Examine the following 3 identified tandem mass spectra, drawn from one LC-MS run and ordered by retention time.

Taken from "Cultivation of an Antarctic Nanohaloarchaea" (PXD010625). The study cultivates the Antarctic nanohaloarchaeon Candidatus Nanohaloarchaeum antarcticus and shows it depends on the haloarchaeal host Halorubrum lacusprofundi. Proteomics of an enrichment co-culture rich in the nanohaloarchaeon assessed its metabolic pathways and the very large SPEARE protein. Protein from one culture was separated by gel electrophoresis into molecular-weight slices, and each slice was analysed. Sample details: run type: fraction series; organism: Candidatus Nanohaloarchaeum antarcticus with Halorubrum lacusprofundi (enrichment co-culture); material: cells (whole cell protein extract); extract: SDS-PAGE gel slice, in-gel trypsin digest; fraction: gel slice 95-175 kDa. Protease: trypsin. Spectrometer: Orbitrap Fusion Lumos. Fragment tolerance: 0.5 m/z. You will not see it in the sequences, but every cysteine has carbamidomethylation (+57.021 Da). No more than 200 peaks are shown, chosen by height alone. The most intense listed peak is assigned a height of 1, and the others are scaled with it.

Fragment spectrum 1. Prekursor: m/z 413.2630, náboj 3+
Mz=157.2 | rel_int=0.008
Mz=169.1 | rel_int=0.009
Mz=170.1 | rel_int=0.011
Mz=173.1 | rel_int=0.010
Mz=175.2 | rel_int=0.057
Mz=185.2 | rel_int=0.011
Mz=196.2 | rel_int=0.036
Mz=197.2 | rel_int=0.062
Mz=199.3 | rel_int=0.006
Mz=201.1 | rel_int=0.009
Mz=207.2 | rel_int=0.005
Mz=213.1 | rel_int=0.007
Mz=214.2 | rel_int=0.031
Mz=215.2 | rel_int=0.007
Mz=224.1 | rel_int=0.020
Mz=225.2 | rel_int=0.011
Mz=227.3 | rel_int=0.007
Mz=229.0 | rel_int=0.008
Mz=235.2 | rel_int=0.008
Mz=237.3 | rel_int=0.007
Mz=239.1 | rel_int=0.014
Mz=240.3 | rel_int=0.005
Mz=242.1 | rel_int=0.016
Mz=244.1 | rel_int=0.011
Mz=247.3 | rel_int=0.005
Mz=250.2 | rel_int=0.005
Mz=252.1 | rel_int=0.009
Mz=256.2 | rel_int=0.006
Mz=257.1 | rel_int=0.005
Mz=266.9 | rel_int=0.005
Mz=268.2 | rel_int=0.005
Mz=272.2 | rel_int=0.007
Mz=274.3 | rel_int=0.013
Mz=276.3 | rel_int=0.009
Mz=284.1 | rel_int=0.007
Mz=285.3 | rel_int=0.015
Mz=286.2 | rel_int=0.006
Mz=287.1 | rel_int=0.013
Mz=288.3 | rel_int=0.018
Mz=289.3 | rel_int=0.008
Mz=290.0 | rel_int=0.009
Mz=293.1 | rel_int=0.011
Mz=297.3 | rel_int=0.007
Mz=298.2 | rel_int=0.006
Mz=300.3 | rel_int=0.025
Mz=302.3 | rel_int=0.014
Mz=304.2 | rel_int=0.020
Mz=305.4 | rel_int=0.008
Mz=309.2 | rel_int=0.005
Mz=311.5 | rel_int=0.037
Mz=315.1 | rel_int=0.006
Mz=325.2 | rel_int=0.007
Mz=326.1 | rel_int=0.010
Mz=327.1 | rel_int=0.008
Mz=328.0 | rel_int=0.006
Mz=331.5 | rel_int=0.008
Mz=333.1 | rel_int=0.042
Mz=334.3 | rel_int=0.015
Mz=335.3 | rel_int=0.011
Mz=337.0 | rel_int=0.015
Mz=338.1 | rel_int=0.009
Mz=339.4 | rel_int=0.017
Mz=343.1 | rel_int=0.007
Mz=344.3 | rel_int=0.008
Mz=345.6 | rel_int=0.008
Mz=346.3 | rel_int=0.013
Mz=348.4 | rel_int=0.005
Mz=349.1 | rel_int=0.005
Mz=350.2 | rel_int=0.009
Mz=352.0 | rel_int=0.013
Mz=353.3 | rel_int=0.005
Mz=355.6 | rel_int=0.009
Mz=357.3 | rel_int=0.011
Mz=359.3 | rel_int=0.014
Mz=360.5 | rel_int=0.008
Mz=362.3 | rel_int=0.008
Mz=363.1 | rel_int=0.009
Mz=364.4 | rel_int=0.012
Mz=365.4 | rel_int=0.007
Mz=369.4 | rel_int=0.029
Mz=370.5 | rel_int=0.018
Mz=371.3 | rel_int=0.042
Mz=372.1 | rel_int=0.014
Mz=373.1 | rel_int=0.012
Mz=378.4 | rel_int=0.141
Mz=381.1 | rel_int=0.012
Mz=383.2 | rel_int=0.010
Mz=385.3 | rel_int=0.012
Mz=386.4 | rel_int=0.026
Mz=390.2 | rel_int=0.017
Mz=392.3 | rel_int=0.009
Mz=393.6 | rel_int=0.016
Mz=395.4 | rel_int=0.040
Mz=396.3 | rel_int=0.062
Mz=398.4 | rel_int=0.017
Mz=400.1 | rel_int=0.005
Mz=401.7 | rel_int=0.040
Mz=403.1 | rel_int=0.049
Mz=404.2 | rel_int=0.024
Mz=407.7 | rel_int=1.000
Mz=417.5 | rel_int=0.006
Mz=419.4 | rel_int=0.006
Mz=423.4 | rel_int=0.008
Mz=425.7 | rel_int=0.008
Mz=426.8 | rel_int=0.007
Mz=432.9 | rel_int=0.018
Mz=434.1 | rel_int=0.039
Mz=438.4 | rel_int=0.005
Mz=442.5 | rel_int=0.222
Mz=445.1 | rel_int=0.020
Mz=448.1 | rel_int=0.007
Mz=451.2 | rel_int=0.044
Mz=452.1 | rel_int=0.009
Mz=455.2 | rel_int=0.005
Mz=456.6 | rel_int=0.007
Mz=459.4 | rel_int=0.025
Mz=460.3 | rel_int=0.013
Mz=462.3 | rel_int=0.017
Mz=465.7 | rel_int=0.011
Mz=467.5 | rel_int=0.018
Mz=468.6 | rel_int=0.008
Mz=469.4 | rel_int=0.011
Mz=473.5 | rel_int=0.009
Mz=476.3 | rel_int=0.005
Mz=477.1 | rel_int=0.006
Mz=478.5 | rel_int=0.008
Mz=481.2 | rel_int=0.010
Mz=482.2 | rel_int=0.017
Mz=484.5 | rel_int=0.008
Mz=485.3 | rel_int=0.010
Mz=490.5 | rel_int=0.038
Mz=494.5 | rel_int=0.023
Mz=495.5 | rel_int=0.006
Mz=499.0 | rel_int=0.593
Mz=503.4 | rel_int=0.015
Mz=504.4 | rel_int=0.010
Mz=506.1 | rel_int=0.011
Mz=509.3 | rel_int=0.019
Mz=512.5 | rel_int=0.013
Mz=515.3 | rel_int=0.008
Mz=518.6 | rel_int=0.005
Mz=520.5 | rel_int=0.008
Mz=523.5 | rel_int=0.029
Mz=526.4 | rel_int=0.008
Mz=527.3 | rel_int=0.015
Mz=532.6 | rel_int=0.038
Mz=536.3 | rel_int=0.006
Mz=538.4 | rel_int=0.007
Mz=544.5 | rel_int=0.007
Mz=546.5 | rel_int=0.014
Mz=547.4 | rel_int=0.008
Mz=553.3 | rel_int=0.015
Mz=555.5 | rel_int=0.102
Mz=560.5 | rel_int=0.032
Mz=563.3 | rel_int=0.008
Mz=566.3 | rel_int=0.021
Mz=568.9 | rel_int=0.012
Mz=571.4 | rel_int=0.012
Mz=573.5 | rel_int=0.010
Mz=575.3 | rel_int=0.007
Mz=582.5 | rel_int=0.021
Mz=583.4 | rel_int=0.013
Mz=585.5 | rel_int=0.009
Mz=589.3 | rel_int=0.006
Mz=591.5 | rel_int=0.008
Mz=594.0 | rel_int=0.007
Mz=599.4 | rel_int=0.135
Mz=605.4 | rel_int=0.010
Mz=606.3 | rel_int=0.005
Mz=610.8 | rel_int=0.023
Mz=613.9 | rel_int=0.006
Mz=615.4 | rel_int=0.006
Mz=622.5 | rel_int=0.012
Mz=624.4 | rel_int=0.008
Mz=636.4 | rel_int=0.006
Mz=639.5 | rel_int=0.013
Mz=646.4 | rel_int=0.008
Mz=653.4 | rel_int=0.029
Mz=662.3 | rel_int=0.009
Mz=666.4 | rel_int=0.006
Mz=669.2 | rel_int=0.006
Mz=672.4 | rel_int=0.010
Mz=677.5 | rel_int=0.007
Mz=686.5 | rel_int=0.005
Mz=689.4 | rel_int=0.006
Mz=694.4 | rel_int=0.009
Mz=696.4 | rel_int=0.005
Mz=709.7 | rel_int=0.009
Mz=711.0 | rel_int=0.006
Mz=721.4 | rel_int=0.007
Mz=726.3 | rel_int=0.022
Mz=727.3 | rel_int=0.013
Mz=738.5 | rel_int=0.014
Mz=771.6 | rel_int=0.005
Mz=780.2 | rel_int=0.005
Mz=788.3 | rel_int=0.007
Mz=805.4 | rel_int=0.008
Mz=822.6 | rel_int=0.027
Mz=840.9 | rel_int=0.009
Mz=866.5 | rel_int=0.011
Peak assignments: y1 = 175.2, y2 = 304.2, y5 = 599.4, y5++ = 300.3, y6++ = 378.4, y7++ = 442.5, y8++ = 499.0, y9++ = 555.5, b9++ = 532.6, p-H2O+++ = 407.7
Shortlist:
1. QILKRPVVER [95%]
Error: +0.4 ppm
Bonds covered: 7 of 9
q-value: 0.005

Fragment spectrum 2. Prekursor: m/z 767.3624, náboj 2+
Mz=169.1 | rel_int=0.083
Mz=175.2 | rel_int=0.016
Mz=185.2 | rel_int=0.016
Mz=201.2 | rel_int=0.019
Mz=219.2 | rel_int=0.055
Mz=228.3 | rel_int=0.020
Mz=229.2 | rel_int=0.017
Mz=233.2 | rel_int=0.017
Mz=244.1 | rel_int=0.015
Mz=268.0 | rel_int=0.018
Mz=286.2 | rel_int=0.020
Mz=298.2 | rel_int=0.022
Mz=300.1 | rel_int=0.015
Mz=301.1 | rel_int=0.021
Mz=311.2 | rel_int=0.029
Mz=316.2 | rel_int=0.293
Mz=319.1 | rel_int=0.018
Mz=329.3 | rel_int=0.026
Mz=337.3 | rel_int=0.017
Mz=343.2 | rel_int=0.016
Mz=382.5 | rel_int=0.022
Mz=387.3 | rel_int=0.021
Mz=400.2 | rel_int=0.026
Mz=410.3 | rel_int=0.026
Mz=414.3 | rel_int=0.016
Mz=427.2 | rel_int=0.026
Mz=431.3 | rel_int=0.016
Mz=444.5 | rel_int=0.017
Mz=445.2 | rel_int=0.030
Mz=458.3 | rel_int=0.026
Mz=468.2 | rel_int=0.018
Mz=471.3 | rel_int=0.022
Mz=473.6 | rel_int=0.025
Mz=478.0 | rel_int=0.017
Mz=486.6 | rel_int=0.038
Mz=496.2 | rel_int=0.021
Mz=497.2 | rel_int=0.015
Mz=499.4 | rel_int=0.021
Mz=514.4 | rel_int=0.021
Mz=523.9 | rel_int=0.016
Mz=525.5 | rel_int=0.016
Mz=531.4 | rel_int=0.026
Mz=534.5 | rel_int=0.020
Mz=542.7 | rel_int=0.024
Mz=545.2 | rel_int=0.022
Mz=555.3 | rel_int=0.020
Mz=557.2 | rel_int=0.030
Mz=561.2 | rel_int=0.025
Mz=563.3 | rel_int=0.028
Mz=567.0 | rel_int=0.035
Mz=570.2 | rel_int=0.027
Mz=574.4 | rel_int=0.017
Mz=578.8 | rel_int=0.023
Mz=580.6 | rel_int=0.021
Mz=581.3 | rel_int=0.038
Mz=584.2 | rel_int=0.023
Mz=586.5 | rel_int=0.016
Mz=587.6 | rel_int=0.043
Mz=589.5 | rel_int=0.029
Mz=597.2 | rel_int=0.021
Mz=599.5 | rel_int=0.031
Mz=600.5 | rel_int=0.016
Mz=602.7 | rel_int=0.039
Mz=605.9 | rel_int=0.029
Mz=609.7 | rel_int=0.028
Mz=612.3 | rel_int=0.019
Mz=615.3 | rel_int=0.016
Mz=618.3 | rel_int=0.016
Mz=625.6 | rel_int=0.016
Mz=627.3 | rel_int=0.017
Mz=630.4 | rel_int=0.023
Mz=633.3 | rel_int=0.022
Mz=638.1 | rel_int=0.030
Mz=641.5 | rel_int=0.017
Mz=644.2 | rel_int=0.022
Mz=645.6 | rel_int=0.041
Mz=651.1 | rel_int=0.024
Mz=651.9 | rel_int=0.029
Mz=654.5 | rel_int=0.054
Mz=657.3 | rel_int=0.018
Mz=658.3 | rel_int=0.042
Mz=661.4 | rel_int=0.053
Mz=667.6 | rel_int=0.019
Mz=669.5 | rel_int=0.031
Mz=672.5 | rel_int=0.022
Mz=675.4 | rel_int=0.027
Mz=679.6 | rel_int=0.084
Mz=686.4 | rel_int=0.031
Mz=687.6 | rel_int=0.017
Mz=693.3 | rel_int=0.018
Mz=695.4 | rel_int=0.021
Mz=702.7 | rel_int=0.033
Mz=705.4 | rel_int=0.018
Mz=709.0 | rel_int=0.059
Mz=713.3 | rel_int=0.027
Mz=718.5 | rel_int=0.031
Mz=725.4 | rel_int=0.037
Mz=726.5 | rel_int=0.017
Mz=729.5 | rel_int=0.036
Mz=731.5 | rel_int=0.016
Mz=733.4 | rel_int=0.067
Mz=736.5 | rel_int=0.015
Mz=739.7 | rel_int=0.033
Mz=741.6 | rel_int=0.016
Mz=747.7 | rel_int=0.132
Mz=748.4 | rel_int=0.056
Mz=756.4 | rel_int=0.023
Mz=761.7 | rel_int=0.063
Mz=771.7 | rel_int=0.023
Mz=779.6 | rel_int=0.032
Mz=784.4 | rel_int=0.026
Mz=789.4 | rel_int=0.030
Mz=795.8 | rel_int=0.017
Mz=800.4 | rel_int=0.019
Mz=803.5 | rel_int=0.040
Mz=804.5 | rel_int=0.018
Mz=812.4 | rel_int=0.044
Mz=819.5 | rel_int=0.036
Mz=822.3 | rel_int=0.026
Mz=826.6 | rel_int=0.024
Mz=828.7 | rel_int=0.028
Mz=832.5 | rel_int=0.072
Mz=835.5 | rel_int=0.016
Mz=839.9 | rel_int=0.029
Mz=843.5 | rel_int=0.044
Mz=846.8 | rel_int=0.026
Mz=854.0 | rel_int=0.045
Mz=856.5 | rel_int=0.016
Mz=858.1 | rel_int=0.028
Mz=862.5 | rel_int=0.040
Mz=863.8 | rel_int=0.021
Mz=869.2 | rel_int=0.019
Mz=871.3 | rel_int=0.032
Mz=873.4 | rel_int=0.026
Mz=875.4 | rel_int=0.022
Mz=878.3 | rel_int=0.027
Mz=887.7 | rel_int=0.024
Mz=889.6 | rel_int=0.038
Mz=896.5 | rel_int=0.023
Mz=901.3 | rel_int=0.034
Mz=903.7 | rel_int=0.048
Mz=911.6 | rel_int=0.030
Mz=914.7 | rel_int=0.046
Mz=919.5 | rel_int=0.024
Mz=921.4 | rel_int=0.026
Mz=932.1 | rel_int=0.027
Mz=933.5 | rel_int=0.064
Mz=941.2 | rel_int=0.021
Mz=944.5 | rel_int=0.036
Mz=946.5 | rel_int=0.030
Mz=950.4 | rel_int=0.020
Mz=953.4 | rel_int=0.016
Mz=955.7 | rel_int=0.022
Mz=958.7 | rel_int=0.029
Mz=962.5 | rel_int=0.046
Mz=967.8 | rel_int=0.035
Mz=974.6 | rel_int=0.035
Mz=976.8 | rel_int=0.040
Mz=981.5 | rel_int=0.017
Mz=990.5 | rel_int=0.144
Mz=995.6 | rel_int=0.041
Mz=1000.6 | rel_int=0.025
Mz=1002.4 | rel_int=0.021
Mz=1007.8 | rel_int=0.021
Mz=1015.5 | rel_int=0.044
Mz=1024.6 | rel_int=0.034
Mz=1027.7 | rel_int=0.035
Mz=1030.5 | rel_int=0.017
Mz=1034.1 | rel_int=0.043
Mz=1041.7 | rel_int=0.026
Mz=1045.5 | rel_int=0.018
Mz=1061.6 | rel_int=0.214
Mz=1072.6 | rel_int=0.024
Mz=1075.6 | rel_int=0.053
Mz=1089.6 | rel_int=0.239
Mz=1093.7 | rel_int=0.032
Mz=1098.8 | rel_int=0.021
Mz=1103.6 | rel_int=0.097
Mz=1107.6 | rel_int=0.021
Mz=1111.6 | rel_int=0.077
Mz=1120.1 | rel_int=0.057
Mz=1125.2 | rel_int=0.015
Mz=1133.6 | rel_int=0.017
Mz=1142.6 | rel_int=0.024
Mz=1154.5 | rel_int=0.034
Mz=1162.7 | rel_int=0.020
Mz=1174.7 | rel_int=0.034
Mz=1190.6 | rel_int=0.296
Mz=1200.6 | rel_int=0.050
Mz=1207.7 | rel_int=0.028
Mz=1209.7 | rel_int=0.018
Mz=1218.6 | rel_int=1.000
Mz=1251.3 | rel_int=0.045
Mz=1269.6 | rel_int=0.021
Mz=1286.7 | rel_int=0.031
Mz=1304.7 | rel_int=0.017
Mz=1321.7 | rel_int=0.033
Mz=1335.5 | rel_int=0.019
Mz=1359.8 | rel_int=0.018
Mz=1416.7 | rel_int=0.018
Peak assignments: y2 = 219.2, y3 = 316.2, y4 = 445.2, b4 = 301.1, b7 = 733.4, b8 = 832.5, b9 = 933.5, b10 = 990.5, b11 = 1089.6, b12 = 1218.6, y4-H2O = 427.2, y12-H2O = 1286.7, b12-H2O = 1200.6, a11 = 1061.6, a12 = 1190.6
Shortlist:
1. DGGARFEVTGVEPAE [85%]
Error: -0.3 ppm
Bonds covered: 8 of 14
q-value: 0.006

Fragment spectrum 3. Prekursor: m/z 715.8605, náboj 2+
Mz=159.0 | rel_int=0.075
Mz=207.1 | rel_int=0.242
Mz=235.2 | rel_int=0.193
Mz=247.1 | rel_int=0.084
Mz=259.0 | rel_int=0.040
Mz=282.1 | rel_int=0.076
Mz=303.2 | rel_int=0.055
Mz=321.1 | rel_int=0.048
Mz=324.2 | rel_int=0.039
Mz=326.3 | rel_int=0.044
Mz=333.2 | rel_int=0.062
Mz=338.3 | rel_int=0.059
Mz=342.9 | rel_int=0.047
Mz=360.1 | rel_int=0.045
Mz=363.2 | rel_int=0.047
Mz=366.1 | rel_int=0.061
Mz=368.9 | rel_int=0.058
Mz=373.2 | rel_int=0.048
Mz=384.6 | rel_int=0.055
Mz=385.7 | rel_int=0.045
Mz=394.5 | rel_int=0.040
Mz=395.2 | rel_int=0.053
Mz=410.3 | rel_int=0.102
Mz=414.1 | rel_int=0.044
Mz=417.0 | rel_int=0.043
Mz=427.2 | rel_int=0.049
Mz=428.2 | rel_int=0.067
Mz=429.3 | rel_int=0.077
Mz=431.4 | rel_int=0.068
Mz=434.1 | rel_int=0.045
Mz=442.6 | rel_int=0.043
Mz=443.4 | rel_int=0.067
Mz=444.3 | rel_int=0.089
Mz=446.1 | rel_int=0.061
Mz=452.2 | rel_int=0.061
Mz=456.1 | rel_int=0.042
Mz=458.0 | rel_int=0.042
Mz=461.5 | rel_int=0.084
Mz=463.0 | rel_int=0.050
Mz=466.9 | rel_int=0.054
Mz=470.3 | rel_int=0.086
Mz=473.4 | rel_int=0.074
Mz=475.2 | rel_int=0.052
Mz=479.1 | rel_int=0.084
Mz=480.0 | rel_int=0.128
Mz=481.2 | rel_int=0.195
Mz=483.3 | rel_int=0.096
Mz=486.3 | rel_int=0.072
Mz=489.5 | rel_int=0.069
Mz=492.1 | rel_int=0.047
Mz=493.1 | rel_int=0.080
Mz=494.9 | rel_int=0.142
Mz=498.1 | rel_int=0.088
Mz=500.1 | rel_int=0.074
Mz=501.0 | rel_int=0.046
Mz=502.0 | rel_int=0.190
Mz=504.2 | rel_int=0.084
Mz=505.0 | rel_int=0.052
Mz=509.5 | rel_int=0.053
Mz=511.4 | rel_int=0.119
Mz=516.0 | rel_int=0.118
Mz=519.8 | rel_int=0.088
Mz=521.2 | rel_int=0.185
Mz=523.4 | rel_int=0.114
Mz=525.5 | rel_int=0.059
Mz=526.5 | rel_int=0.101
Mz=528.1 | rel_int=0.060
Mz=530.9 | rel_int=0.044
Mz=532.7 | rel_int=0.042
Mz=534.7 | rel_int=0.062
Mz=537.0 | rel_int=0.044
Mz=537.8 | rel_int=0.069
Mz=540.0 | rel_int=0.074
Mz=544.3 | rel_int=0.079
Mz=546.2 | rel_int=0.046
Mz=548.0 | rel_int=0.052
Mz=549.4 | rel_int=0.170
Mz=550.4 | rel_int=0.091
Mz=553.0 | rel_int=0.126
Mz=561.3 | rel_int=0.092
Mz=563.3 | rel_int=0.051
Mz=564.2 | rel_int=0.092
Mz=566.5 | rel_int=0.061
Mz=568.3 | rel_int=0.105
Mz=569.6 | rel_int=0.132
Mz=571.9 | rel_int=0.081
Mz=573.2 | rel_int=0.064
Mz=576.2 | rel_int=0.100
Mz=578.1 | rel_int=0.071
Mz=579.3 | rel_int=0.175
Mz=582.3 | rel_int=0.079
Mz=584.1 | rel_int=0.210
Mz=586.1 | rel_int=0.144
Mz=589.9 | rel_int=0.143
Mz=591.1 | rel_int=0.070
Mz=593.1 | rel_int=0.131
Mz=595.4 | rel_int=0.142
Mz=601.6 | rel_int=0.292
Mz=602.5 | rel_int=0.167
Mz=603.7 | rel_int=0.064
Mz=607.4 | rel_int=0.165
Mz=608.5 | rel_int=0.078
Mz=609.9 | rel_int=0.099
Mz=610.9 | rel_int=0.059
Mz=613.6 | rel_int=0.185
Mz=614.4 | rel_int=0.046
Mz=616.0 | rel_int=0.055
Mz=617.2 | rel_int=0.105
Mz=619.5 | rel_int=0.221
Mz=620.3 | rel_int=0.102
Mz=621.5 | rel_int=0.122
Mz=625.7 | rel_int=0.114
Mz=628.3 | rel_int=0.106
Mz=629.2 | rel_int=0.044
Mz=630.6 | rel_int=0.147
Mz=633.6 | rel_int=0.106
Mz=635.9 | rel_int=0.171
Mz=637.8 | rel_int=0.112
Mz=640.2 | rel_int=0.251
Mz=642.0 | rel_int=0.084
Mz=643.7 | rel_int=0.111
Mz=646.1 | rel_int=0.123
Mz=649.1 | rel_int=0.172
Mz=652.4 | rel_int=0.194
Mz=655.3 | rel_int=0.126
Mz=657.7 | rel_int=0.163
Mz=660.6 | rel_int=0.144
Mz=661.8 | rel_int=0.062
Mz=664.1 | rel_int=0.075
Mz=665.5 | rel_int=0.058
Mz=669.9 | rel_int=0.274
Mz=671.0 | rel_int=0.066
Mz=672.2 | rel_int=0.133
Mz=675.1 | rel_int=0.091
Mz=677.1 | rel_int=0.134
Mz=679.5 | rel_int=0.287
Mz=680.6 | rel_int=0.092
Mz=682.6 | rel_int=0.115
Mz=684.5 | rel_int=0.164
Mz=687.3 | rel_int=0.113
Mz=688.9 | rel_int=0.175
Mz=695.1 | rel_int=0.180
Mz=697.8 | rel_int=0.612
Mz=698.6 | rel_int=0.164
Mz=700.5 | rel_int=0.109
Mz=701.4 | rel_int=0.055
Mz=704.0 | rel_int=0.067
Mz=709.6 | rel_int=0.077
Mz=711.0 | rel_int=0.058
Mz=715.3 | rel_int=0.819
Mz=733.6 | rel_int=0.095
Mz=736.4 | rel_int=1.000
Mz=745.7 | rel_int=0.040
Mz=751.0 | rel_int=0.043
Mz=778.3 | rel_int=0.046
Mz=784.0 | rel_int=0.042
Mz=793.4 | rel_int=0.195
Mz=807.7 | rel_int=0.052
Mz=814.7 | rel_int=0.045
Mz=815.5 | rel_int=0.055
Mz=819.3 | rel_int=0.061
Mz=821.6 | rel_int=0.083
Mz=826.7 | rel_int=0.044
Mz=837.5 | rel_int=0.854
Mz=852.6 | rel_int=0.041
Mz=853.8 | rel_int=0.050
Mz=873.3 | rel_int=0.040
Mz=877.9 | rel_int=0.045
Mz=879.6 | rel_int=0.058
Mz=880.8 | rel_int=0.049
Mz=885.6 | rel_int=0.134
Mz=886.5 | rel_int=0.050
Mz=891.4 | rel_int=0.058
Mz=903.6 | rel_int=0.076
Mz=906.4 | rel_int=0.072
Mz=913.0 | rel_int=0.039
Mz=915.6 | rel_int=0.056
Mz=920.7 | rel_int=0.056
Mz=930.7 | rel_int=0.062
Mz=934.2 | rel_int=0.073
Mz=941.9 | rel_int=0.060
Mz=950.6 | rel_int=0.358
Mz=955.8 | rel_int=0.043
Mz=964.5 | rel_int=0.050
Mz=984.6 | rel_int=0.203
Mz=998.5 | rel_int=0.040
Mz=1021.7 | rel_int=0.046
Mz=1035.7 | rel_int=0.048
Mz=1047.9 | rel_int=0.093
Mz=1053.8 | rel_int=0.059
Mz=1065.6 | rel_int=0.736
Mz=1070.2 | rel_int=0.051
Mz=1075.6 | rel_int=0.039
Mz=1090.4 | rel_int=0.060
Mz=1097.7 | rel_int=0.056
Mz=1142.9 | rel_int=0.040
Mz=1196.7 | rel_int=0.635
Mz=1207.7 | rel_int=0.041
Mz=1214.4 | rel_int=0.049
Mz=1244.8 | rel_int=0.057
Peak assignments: y6 = 736.4, y7 = 837.5, y8 = 950.6, y9 = 1065.6, y10 = 1196.7, b2 = 235.2, b4 = 481.2, b5-H2O = 576.2, a2 = 207.1
Shortlist:
1. AYMDITPFLGFR [90%]
Error: +0.0 ppm
Bonds covered: 5 of 11
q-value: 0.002